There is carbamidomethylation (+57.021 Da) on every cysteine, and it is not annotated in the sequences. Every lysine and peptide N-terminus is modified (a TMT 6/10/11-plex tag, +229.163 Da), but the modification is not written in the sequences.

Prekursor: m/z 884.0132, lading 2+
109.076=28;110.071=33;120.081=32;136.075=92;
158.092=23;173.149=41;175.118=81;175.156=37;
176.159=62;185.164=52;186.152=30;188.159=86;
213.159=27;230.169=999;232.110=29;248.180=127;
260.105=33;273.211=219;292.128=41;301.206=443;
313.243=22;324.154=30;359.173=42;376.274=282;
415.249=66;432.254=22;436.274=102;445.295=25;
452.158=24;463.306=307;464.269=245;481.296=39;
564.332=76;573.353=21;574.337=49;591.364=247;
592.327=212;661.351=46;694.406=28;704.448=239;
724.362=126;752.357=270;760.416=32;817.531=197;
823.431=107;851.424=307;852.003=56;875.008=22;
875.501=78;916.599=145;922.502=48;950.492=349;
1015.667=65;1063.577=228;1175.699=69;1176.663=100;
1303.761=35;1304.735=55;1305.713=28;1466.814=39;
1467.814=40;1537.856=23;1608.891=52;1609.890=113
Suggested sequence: AYQCVVLLQSK - very high, 99%
Formula: C74[13C]8H137N17[15N]2O21S
Calculated mass: 1766.0166 Da
Precursor error: -2.7 ppm
Matched intensity: 83%
From protein: Arginine--tRNA ligase, cytoplasmic (Rars1, Q9D0I9)
Organism: Mus musculus
Identified fragments:
136.075: Imm-Y
185.164: int VL-28
213.159: int VL
230.169: cleaved tag
232.110: int CV-28
260.105: int CV
273.211: a1
292.128: int YQ
301.206: b1
359.173: int CVV
376.274: y1
436.274: a2
445.295: y2-18
452.158: int YQC
463.306: y2
464.269: b2
564.332: a3
573.353: y3-18
574.337: y3-17
591.364: y3
592.327: b3
704.448: y4
724.362: a4
752.357: b4
817.531: y5
823.431: a5
851.424: b5
875.008: precursor-18(2+)
875.501: precursor-17(2+)
916.599: y6
922.502: a6
950.492: b6
1015.667: y7
1063.577: b7
1175.699: y8
1176.663: b8
1303.761: y9
1466.814: y10
1467.814: y10 M+1

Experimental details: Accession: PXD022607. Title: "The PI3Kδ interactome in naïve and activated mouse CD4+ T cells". organism=Mus musculus. The sample: material: CD4+ T cell blasts; extract: streptavidin affinity purification; mixed: p110δ-AviTag vs control pull-down, unstimulated vs TCR-stimulated. The proteins were cleaved with trypsin. The fragmentation method was HCD, and the measurements were made on Q Exactive Plus.